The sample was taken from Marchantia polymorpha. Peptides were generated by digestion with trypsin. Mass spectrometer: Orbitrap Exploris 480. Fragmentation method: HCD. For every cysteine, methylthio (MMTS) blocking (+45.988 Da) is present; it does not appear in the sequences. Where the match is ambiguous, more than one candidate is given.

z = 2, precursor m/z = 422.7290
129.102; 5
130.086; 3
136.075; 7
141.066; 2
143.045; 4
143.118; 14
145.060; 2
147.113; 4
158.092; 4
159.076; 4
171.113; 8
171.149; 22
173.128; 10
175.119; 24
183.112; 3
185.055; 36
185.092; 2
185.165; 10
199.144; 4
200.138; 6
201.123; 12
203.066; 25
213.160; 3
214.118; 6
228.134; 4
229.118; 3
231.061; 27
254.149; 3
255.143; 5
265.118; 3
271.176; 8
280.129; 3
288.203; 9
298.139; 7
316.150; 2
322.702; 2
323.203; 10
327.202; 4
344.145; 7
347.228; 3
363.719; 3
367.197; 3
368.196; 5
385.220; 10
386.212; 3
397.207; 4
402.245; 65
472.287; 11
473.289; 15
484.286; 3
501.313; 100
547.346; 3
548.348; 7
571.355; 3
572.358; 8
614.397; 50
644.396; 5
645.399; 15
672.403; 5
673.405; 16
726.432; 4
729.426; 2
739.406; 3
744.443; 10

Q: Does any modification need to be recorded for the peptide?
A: No reportable modification.

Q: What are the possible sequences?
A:
1. DDLVNLR: 0.99

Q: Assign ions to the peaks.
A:
501.313 → y4
402.245 → y3
614.397 → y5
231.061 → b2
203.066 → a2
175.119 → y1
201.123 → DL-CO internal
185.165 → LV-CO internal
385.220 → y3-NH3
288.203 → y2
271.176 → y2-NH3
344.145 → b3
214.118 → VN internal
200.138 → NL-CO internal
158.092 → y1-NH3
327.202 → LVN internal
228.134 → NL internal
213.160 → LV internal
484.286 → y4-NH3
229.118 → DL internal
729.426 → y6
316.150 → a3

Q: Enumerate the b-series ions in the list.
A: b2 and b3.

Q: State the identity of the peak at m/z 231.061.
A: What appears at m/z 231.061 is b2, namely the first 2 residues (DD), charge 1+.

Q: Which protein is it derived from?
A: Uncharacterized protein (AXG93_4751s1330, A0A176VHF4), residues 434 to 440.

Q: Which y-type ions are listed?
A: y1, y2, y3, y4, y5 and y6.